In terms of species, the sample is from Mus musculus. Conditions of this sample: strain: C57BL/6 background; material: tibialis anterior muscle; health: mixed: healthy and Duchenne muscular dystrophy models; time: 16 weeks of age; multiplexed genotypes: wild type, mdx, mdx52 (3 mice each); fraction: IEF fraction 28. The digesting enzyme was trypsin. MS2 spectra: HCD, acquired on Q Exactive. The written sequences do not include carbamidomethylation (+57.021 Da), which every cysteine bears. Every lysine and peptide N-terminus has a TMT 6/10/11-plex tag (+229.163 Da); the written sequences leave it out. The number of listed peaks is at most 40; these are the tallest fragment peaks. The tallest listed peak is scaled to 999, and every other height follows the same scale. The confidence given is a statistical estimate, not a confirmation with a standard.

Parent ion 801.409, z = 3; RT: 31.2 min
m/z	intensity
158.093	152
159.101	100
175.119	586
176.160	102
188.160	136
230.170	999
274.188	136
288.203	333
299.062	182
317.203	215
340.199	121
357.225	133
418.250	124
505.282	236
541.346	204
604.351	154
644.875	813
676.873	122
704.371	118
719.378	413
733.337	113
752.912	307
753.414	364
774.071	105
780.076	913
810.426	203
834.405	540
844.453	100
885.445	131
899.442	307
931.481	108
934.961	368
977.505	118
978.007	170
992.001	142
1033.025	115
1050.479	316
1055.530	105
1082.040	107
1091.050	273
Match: STSVDDTDKSSSEAIM(ox)VR 0.99
PTMs: oxidation on M16; Monoisotopic mass: 2401.2048 Da; Intensity explained: 69%; Bonds covered: 12 of 17; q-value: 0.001; From protein: Cordon-bleu protein-like 1 (Cobll1, Q3UMF0); Location: 364-381; Taxon: Mus musculus
Matched peaks:
y1-NH3	158.09
y1	175.12
tag ion	230.17
y2	274.19
b1	317.20
y3-CH4SO	357.23
b2	418.25
b3	505.28
y5-CH4SO	541.35
b4	604.35
y10-CH4SO(2+)	644.88
y10(2+)	676.87
b9(2+)	704.37
b5	719.38
prec-CH4SO(3+)	780.08
b6	834.41
y8-CH4SO	844.45
b13(2+)	899.44
y9-CH4SO	931.48
b14(2+)	934.96
b8	1050.48